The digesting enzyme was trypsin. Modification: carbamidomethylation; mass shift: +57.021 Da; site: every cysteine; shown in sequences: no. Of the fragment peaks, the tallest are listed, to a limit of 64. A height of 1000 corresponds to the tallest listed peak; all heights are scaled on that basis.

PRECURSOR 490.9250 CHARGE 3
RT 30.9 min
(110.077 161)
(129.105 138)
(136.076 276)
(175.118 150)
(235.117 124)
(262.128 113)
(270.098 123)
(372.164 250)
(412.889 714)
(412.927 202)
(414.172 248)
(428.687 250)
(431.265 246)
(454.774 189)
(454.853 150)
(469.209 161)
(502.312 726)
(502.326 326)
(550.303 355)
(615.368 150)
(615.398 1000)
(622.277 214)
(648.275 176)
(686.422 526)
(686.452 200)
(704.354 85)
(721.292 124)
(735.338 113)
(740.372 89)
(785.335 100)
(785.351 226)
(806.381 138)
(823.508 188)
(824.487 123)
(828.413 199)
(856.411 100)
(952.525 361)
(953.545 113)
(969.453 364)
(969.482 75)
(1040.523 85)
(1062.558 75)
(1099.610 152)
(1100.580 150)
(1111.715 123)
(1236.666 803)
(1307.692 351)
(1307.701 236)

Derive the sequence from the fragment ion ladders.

Precursor neutral mass is 1469.753 Da (m/z 490.9250, charge state 3+).

y ladder, starting at 19.018 for water plus a proton, read from the C-terminus:
y1 175.118: +156.100 = R
y3 431.265: +256.147 = tentatively K + Q, order unknown
y4 502.312: +71.047 = A
y5 615.398: +113.086 = L/I
y6 686.422: +71.024 = A
y8 952.525: +266.103 = tentatively E + H, order unknown
y9 1099.610: +147.085 = F
y10 1236.666: +137.056 = H
y11 1307.701: +71.035 = A
Going from the last y ion to the whole peptide (MH+): 163.06 = Y

b series, read from the N-terminus, starting from a proton (1.007):
b 372.164: +371.157 = a gap, left open
b 648.275: +276.111 = tentatively E + F, order unknown
b 785.335: +137.060 = H
b 969.453: +184.118 = tentatively A + L/I, order unknown

From b 648.275, y 952.525 and the neutral mass: 129.03 = E

So far the sequence reads YAHFEHALA<256.147>R, with masses in place of the unread parts. L = Leu or Ile.

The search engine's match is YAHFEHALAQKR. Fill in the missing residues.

256.147: QK, 256.154 by calculation
The whole peptide comes to 1469.753 Da, against 1469.753 measured.

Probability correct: 99%
Peak annotations: y1 175.118, y3 431.265, y4 502.312, y5 615.398, y6 686.422, y8 952.525, y9 1099.610, y9++ 550.303, y10 1236.666, y10+++ 412.889, y11 1307.701, b3 372.164, b5 648.275, b6 785.335, b7++ 428.687, b8 969.453, internal HFE 414.172, imm Y 136.076